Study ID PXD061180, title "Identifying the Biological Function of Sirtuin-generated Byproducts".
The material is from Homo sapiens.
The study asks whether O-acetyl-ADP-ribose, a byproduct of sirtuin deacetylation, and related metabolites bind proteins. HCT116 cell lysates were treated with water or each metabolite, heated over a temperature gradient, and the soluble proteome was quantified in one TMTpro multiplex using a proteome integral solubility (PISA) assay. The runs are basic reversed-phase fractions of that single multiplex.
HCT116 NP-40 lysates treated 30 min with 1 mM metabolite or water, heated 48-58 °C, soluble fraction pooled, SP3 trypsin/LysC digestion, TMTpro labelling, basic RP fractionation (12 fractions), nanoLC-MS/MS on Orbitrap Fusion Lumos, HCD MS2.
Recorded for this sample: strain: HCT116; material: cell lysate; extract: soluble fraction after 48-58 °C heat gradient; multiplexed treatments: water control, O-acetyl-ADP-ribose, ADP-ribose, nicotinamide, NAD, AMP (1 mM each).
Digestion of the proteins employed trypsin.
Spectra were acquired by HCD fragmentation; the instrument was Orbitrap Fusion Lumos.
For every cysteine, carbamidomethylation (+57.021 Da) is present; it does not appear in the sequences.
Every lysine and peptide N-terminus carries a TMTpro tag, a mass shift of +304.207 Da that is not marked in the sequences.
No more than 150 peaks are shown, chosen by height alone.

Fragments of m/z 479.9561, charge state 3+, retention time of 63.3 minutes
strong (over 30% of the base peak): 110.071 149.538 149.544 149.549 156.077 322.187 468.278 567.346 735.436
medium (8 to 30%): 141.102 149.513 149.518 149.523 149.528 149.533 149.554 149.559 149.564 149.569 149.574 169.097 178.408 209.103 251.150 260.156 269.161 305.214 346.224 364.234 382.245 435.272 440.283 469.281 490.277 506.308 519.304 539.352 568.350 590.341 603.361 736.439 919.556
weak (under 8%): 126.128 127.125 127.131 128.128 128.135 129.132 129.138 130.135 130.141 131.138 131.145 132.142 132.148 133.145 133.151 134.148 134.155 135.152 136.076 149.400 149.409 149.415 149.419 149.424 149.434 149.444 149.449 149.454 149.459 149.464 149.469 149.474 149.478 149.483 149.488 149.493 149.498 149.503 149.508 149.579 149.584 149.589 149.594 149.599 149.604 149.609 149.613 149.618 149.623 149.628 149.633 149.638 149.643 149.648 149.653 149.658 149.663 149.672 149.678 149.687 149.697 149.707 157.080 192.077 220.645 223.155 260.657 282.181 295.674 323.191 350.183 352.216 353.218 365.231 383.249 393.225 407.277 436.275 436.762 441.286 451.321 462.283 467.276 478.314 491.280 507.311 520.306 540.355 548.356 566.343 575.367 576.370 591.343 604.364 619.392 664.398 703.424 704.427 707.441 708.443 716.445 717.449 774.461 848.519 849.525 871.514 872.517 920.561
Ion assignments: 468.278 [b1], 567.346 [b2], 322.187 [int IAH], 156.077 [y1], 735.436 [b4], 110.071 [immonium H], 435.272 [int IAHL], 440.283 [a1], 568.350 [b2 M+1], 269.161 [y2], 251.150 [y2-H2O], 603.361 [int PAIAHL], 469.281 [b1 M+1], 590.341 [y5], 305.214 [whole tag], 539.352 [a2], 260.156 [y4^2], 382.245 [y3], 919.556 [b6], 490.277 [int PAIAH], 736.439 [b4 M+1], 519.304 [y4], 364.234 [y3-H2O], 707.441 [a4], 295.674 [y5^2], 703.424 [y6], 871.514 [y8], 130.135 [tag reporter], 128.135 [tag reporter], 393.225 [int AIAH], 131.138 [tag reporter], 133.145 [tag reporter], 126.128 [tag reporter], 774.461 [y7], 129.138 [tag reporter], 136.076 [immonium Y], 323.191 [int IAH M+1], 920.561 [b6 M+1], 129.132 [tag reporter], 127.131 [tag reporter], 604.364 [int PAIAHL M+1], 132.142 [tag reporter], 127.125 [tag reporter], 282.181 [int PAI], 131.145 [tag reporter], 128.128 [tag reporter], 134.148 [tag reporter], 130.141 [tag reporter], 133.151 [tag reporter], 132.148 [tag reporter], 848.519 [b5], 135.152 [tag reporter], 664.398 [b3], 352.216 [y6^2], 591.343 [y5 M+1], 134.155 [tag reporter], 441.286 [a1 M+1], 260.657 [y4^2 M+1], 353.218 [int PAIA], 872.517 [y8 M+1], 491.280 [int PAIAH M+1], 540.355 [a2 M+1], 157.080 [y1 M+1], 704.427 [y6 M+1], 708.443 [a4 M+1], 436.275 [int IAHL M+1], 520.306 [y4 M+1], 383.249 [y3 M+1], 849.525 [b5 M+1]
Likeliest peptide: YVPAIAHLIH
Posterior probability: 99%
Mods: only the fixed ones; Explained intensity: 57%; Bond coverage: 9 of 9; Protein match: Probable serine carboxypeptidase CPVL (CPVL, Q9H3G5); Location: 209-218; Measured neutral mass: 1436.846 Da; Peptide ends: one end was not made by the enzyme; Order not fixed by the main ion series: none